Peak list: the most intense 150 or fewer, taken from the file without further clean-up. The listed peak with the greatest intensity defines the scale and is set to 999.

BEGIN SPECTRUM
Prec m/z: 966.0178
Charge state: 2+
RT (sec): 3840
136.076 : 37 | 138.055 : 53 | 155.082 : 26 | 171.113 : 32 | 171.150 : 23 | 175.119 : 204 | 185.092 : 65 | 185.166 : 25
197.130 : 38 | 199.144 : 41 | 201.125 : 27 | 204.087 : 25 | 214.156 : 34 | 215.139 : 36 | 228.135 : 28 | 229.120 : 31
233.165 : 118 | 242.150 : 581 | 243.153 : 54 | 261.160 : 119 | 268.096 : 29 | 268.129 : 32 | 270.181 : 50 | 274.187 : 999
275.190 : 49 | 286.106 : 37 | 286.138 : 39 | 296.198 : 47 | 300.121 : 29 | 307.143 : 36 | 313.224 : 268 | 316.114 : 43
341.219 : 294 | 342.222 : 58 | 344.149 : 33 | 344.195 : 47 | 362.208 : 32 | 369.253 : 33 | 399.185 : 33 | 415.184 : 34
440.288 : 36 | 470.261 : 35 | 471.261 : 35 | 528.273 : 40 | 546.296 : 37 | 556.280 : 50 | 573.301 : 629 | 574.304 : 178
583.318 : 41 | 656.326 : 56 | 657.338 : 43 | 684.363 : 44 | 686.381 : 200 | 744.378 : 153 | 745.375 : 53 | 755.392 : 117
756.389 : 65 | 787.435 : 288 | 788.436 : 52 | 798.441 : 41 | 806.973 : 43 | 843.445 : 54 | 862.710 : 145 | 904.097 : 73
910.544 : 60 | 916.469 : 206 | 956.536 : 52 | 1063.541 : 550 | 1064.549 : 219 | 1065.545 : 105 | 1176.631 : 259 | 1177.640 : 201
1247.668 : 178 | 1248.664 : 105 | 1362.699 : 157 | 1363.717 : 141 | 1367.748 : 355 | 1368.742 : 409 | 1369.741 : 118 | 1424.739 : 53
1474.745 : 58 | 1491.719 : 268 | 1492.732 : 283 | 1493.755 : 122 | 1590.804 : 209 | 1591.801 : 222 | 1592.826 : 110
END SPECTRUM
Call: AGLVVEDALFETLPSDVR
Confidence in the match: confident, 99%
Modifications: none; Chemical formula: C86H139N21O29; Calculated monoisotopic mass: 1930.0048 Da; Mass error: +8.4 ppm; Matched intensity: 73%; Bond coverage: 13 of 17; Taxon: Mus musculus; Observed mass: 1930.021 Da
Assigned peaks: y1 (175.119); y2 (274.187); y5 (573.301); y6 (686.381); y7 (787.435); y8 (916.469); y9 (1063.541); y10 (1176.631); y11 (1247.668); y12 (1362.699); y13 (1491.719); y14 (1590.804); b3 (242.150); b4 (341.219); b5 (440.288); b7 (684.363); b8 (755.392); y5-NH3 (556.280); a3 (214.156); a4 (313.224); GL internal (171.113); VV-CO internal (171.150); PS internal (185.092); TL-H2O internal (197.130); VV internal (199.144); VE-CO internal (201.125); TL internal (215.139); VE internal (229.120); LF-CO internal (233.165); LF internal (261.160); GLV internal (270.181); PSD internal (300.121); EDA internal (316.114); GLVV internal (369.253); PSDV internal (399.185); VEDA internal (415.184); b3 13C (243.153); y2 13C (275.190); b4 13C (342.222); y5 13C (574.304); b8 13C (756.389); y7 13C (788.436); y9 13C (1064.549); y9 13C2 (1065.545); y10 13C (1177.640); y11 13C (1248.664); y13 13C (1492.732); y14 13C (1591.801)

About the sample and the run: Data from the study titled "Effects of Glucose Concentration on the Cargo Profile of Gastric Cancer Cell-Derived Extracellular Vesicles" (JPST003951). Organism of origin: Mus musculus. Proteins were digested with trypsin. Spectra from Q Exactive.